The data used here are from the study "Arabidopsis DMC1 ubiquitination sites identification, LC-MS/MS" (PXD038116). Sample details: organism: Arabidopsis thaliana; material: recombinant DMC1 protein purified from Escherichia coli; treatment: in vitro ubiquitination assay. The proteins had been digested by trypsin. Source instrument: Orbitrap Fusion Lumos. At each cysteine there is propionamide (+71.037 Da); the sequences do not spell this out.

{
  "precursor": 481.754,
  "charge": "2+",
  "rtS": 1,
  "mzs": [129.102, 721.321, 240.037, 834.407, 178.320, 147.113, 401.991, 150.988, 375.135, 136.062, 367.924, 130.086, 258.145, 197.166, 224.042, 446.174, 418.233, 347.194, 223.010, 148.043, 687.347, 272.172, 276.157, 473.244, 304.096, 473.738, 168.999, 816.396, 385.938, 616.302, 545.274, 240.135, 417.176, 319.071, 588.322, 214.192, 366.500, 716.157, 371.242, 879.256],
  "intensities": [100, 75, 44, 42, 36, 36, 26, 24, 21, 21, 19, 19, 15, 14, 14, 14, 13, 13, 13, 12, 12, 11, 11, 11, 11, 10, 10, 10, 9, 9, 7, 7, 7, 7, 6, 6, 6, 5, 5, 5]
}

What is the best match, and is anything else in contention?
KICEAAEK [99%]

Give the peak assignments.
147.11  y1
276.16  y2
347.19  y3
418.23  y4
721.32  y6
834.41  y7
545.27  b4
687.35  b6
816.40  b7
129.10  y1-H2O
130.09  y1-NH3
258.15  y2-H2O
214.19  a2
473.24  precursor-NH3++
375.14  int. CEA
446.17  int. CEAA

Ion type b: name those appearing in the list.
b4, b6 and b7.